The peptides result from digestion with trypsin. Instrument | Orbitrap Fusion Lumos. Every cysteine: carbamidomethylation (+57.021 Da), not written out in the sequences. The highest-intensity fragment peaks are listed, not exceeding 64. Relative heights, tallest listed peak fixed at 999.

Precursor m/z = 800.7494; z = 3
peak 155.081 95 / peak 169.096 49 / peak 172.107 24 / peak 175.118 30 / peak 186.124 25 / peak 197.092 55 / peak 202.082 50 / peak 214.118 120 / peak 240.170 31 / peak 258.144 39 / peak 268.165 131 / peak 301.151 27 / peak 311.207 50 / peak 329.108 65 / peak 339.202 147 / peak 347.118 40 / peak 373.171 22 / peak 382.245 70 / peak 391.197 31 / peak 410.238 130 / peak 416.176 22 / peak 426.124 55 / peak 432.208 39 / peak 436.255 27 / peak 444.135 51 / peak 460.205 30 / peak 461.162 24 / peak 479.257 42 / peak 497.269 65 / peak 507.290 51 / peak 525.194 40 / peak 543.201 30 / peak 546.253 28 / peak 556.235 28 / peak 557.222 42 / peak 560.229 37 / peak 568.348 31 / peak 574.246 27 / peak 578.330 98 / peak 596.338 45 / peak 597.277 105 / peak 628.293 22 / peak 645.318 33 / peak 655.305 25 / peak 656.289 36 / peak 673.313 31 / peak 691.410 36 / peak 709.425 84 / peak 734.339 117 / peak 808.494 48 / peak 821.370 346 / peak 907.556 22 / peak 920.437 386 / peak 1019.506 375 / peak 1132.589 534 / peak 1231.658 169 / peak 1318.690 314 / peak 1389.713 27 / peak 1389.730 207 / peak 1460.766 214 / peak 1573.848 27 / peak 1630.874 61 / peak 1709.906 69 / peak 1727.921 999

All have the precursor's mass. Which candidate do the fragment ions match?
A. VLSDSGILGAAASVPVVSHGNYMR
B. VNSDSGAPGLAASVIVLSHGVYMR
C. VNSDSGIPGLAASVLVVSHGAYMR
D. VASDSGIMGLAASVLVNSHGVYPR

It's C: VNSDSGIPGLAASVLVVSHGAYMR. Matches (b and y ions) = 1 for A, 5 for B, 19 for C and 4 for D.

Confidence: 0.99
Ion assignments: 175.118 -> y1; 597.277 -> y5; 734.339 -> y6; 821.370 -> y7; 920.437 -> y8; 1019.506 -> y9; 1132.589 -> y10; 1231.658 -> y11; 1318.690 -> y12; 1389.730 -> y13; 1460.766 -> y14; 1573.848 -> y15; 1630.874 -> y16; 1727.921 -> y17; 214.118 -> b2; 301.151 -> b3; 416.176 -> b4; 560.229 -> b6; 673.313 -> b7; 1709.906 -> y17-H2O; 197.092 -> b2-NH3; 543.201 -> b6-NH3; 655.305 -> b7-H2O; 656.289 -> b7-NH3; 186.124 -> a2; 645.318 -> a7; 155.081 -> PG internal; 202.082 -> NS internal; 258.144 -> SGI internal; 268.165 -> GIP internal; 339.202 -> PGLA internal; 347.118 -> SDSG internal; 373.171 -> DSGI internal; 410.238 -> PGLAA internal; 497.269 -> PGLAAS internal